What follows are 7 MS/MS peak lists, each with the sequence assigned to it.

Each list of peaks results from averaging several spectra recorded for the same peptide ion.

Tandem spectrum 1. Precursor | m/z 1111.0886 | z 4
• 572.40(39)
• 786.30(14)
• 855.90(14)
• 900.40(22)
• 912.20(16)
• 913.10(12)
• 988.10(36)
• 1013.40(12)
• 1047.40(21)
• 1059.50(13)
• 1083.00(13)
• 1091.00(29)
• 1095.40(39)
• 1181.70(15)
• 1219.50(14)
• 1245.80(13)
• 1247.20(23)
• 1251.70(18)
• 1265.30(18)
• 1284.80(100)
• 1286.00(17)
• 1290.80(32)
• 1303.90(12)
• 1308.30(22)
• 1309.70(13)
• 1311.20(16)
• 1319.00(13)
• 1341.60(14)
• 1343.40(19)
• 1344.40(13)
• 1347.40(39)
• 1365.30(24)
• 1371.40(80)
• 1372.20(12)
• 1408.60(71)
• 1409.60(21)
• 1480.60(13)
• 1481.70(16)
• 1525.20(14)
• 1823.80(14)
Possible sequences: {"LGNALGM(+15.99)IGVAGGLAATLGGLKPDPQLLAQM(+15.99)SGAM(+15.99)AM(+15.99)GGTIGLAIAK": "90%"}
Share of listed intensity explained: 34%
Peak assignments:
• 572.40(39) y6
• 786.30(14) b8 or y8
• 855.90(14) b20 2+
• 900.40(22) y10
• 912.20(16) unassigned
• 913.10(12) unassigned
• 988.10(36) unassigned
• 1013.40(12) b11
• 1047.40(21) y11
• 1059.50(13) unassigned
• 1083.00(13) b24 2+
• 1091.00(29) y22 2+
• 1095.40(39) unassigned
• 1181.70(15) unassigned
• 1219.50(14) y39 3+
• 1245.80(13) y25 2+
• 1247.20(23) unassigned
• 1251.70(18) b27 2+
• 1265.30(18) unassigned
• 1284.80(100) unassigned
• 1286.00(17) unassigned
• 1290.80(32) unassigned
• 1303.90(12) unassigned
• 1308.30(22) b28 2+
• 1309.70(13) y26 2+
• 1311.20(16) unassigned
• 1319.00(13) unassigned
• 1341.60(14) unassigned
• 1343.40(19) b29 2+
• 1344.40(13) unassigned
• 1347.40(39) unassigned
• 1365.30(24) unassigned
• 1371.40(80) unassigned
• 1372.20(12) unassigned
• 1408.60(71) unassigned
• 1409.60(21) unassigned
• 1480.60(13) y16
• 1481.70(16) b31 2+
• 1525.20(14) b32 2+
• 1823.80(14) b21

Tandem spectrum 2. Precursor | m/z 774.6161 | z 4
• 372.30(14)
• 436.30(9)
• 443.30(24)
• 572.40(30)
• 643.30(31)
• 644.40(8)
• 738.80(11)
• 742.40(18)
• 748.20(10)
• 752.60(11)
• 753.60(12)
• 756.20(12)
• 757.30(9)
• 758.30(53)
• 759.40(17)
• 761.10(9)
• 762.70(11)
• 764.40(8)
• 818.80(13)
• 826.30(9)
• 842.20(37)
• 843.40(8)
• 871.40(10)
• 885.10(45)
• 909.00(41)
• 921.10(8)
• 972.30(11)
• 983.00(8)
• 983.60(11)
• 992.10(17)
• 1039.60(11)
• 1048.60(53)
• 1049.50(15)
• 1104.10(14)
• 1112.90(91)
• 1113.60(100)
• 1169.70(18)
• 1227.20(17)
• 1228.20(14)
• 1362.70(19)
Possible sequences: {"IDLDAGEEEPVEEDPKDTIEIDAEAPQK": "90%"}
Share of listed intensity explained: 64%; Protein: Sodium/glucose cotransporter 1 (Slc5a1, P53790)
Peak assignments:
• 372.30(14) y3
• 436.30(9) y8 2+
• 443.30(24) y4
• 572.40(30) y5
• 643.30(31) y6
• 644.40(8) y6 M+1
• 738.80(11) unassigned
• 742.40(18) unassigned
• 748.20(10) unassigned
• 752.60(11) unassigned
• 753.60(12) unassigned
• 756.20(12) unassigned
• 757.30(9) unassigned
• 758.30(53) y7
• 759.40(17) y7 M+1
• 761.10(9) unassigned
• 762.70(11) unassigned
• 764.40(8) unassigned
• 818.80(13) unassigned
• 826.30(9) unassigned
• 842.20(37) unassigned
• 843.40(8) unassigned
• 871.40(10) y8
• 885.10(45) unassigned
• 909.00(41) unassigned
• 921.10(8) unassigned
• 972.30(11) b9
• 983.00(8) b18-H2O 2+
• 983.60(11) unassigned
• 992.10(17) b18 2+
• 1039.60(11) b19-H2O 2+
• 1048.60(53) b19 2+
• 1049.50(15) unassigned
• 1104.10(14) b20-H2O 2+
• 1112.90(91) b20 2+
• 1113.60(100) y10
• 1169.70(18) b21 2+
• 1227.20(17) b22 2+
• 1228.20(14) unassigned
• 1362.70(19) b25 2+

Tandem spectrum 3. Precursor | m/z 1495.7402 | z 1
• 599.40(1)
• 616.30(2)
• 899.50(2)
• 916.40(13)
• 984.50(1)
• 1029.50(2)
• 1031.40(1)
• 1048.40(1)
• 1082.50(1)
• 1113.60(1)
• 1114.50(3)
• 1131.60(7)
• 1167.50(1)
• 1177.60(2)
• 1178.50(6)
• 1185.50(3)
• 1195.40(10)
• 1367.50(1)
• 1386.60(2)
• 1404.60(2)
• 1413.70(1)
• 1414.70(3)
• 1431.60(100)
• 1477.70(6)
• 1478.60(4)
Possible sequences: {"M(+15.99)YGVLPWNAFPGK": "90%"}
Share of listed intensity explained: 20%; Protein: Myelin proteolipid protein (Plp1, P60203)
Peak assignments:
• 599.40(1) unassigned
• 616.30(2) unassigned
• 899.50(2) unassigned
• 916.40(13) y8
• 984.50(1) unassigned
• 1029.50(2) y9
• 1031.40(1) unassigned
• 1048.40(1) unassigned
• 1082.50(1) unassigned
• 1113.60(1) unassigned
• 1114.50(3) unassigned
• 1131.60(7) unassigned
• 1167.50(1) unassigned
• 1177.60(2) b10-H2O
• 1178.50(6) unassigned
• 1185.50(3) y11
• 1195.40(10) b10
• 1367.50(1) unassigned
• 1386.60(2) unassigned
• 1404.60(2) unassigned
• 1413.70(1) unassigned
• 1414.70(3) unassigned
• 1431.60(100) unassigned
• 1477.70(6) precursor-H2O
• 1478.60(4) unassigned

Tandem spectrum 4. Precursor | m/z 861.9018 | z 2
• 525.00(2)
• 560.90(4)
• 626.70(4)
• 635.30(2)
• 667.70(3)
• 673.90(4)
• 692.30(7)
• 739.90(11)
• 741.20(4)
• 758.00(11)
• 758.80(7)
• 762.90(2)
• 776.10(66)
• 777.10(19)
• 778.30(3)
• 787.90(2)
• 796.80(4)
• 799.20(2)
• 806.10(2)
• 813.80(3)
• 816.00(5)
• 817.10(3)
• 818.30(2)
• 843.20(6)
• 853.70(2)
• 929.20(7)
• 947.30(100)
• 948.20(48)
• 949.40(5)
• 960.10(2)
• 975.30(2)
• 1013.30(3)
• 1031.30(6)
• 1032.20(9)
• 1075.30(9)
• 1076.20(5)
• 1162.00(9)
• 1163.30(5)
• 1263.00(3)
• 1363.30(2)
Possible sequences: {"ISC(+57.02)SLSQPSAGSSGGSQL": "90%"}
Share of listed intensity explained: 72%; Protein: Syntaphilin (Snph, B5DF41)
Peak assignments:
• 525.00(2) unassigned
• 560.90(4) unassigned
• 626.70(4) unassigned
• 635.30(2) y7
• 667.70(3) unassigned
• 673.90(4) unassigned
• 692.30(7) y8
• 739.90(11) unassigned
• 741.20(4) unassigned
• 758.00(11) b7-H2O
• 758.80(7) unassigned
• 762.90(2) unassigned
• 776.10(66) b7
• 777.10(19) b7 M+1
• 778.30(3) unassigned
• 787.90(2) unassigned
• 796.80(4) unassigned
• 799.20(2) unassigned
• 806.10(2) unassigned
• 813.80(3) unassigned
• 816.00(5) unassigned
• 817.10(3) unassigned
• 818.30(2) unassigned
• 843.20(6) unassigned
• 853.70(2) unassigned
• 929.20(7) y11-H2O
• 947.30(100) y11
• 948.20(48) y11 M+1
• 949.40(5) unassigned
• 960.10(2) b9
• 975.30(2) unassigned
• 1013.30(3) b10-H2O
• 1031.30(6) b10
• 1032.20(9) unassigned
• 1075.30(9) y12
• 1076.20(5) y12 M+1
• 1162.00(9) unassigned
• 1163.30(5) unassigned
• 1263.00(3) unassigned
• 1363.30(2) unassigned

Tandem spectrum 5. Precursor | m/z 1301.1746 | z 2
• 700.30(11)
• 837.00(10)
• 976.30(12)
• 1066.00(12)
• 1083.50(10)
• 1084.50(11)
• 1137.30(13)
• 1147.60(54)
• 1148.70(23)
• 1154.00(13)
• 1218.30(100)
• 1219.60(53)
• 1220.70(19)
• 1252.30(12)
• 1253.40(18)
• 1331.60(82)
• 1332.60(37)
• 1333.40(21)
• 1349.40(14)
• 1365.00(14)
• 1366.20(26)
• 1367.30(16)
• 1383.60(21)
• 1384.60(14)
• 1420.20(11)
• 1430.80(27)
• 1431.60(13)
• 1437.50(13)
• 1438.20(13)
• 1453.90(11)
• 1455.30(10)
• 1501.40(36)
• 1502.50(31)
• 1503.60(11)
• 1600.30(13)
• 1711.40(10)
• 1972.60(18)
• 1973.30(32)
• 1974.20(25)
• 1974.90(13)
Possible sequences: {"NNNGQTPFQVAVIAGNFELGELIR": "90%"}
Share of listed intensity explained: 61%; Protein: SH3 and multiple ankyrin repeat domains protein 1 (Shank1, Q9WV48)
Peak assignments:
• 700.30(11) y6
• 837.00(10) unassigned
• 976.30(12) y8
• 1066.00(12) unassigned
• 1083.50(10) b10-NH3
• 1084.50(11) unassigned
• 1137.30(13) unassigned
• 1147.60(54) y10
• 1148.70(23) y10 M+1
• 1154.00(13) unassigned
• 1218.30(100) y11
• 1219.60(53) unassigned
• 1220.70(19) unassigned
• 1252.30(12) unassigned
• 1253.40(18) b12-NH3
• 1331.60(82) y12
• 1332.60(37) y12 M+1
• 1333.40(21) unassigned
• 1349.40(14) unassigned
• 1365.00(14) unassigned
• 1366.20(26) unassigned
• 1367.30(16) unassigned
• 1383.60(21) b13
• 1384.60(14) b13 M+1
• 1420.20(11) unassigned
• 1430.80(27) y13
• 1431.60(13) unassigned
• 1437.50(13) b14-NH3
• 1438.20(13) unassigned
• 1453.90(11) unassigned
• 1455.30(10) unassigned
• 1501.40(36) y14
• 1502.50(31) y14 M+1
• 1503.60(11) unassigned
• 1600.30(13) unassigned
• 1711.40(10) unassigned
• 1972.60(18) unassigned
• 1973.30(32) y18
• 1974.20(25) y18 M+1
• 1974.90(13) unassigned

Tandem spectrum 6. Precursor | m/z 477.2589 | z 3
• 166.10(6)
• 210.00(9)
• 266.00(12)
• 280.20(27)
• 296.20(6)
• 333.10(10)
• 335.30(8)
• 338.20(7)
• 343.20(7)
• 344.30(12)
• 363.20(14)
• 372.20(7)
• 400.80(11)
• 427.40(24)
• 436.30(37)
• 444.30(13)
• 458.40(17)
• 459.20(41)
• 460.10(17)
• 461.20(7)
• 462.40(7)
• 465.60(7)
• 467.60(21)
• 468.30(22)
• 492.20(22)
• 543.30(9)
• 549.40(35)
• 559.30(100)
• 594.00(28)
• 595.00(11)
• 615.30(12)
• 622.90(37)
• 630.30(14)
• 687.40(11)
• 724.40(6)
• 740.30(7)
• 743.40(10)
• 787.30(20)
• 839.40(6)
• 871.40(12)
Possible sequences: {"GQFPLSIQPMGVR": "99%"}
Share of listed intensity explained: 57%; Protein: Ceruloplasmin (Cp, P13635)
Peak assignments:
• 166.10(6) y3 2+
• 210.00(9) unassigned
• 266.00(12) unassigned
• 280.20(27) y5 2+
• 296.20(6) unassigned
• 333.10(10) b3
• 335.30(8) y6-H2O 2+
• 338.20(7) unassigned
• 343.20(7) unassigned
• 344.30(12) y6 2+
• 363.20(14) b7-H2O 2+
• 372.20(7) b7 2+
• 400.80(11) y7 2+
• 427.40(24) b8-H2O 2+
• 436.30(37) b8 2+
• 444.30(13) y8 2+ or y4-H2O
• 458.40(17) unassigned
• 459.20(41) unassigned
• 460.10(17) unassigned
• 461.20(7) unassigned
• 462.40(7) y4
• 465.60(7) unassigned
• 467.60(21) unassigned
• 468.30(22) unassigned
• 492.20(22) unassigned
• 543.30(9) b5
• 549.40(35) y10 2+
• 559.30(100) y5
• 594.00(28) unassigned
• 595.00(11) unassigned
• 615.30(12) unassigned
• 622.90(37) y11 2+
• 630.30(14) b6
• 687.40(11) unassigned
• 724.40(6) unassigned
• 740.30(7) unassigned
• 743.40(10) b7
• 787.30(20) unassigned
• 839.40(6) unassigned
• 871.40(12) b8

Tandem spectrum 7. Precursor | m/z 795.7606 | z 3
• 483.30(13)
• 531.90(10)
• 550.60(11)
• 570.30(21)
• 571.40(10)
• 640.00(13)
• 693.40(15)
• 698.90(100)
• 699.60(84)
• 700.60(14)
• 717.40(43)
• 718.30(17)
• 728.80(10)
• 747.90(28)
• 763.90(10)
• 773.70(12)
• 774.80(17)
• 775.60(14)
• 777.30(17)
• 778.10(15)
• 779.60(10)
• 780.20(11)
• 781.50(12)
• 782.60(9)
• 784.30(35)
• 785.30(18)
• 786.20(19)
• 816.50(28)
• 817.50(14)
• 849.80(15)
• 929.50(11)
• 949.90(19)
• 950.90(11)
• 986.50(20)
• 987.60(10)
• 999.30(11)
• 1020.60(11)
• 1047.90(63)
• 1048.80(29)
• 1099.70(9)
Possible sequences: {"GSFPVAEKINKDLGIVFSHGNR": "99%"}
Share of listed intensity explained: 50%; Protein: Cytochrome P450 2C6 (Cyp2c6, P05178)
Peak assignments:
• 483.30(13) y4
• 531.90(10) unassigned
• 550.60(11) y10 2+
• 570.30(21) y5
• 571.40(10) y5 M+1
• 640.00(13) unassigned
• 693.40(15) unassigned
• 698.90(100) y19 3+
• 699.60(84) unassigned
• 700.60(14) unassigned
• 717.40(43) y6
• 718.30(17) y6 M+1
• 728.80(10) y13 2+ or b14 2+
• 747.90(28) unassigned
• 763.90(10) unassigned
• 773.70(12) unassigned
• 774.80(17) unassigned
• 775.60(14) unassigned
• 777.30(17) unassigned
• 778.10(15) unassigned
• 779.60(10) unassigned
• 780.20(11) unassigned
• 781.50(12) unassigned
• 782.60(9) unassigned
• 784.30(35) unassigned
• 785.30(18) unassigned
• 786.20(19) unassigned
• 816.50(28) y7 or b8
• 817.50(14) unassigned
• 849.80(15) y15 2+
• 929.50(11) y8
• 949.90(19) y17 2+
• 950.90(11) unassigned
• 986.50(20) y9
• 987.60(10) y9 M+1
• 999.30(11) y18 2+
• 1020.60(11) b19 2+
• 1047.90(63) y19 2+
• 1048.80(29) unassigned
• 1099.70(9) y10

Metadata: In terms of species, the sample is from Rattus norvegicus. MS/MS fragmentation: CID. Fragment m/z values are accurate only to about 0.5.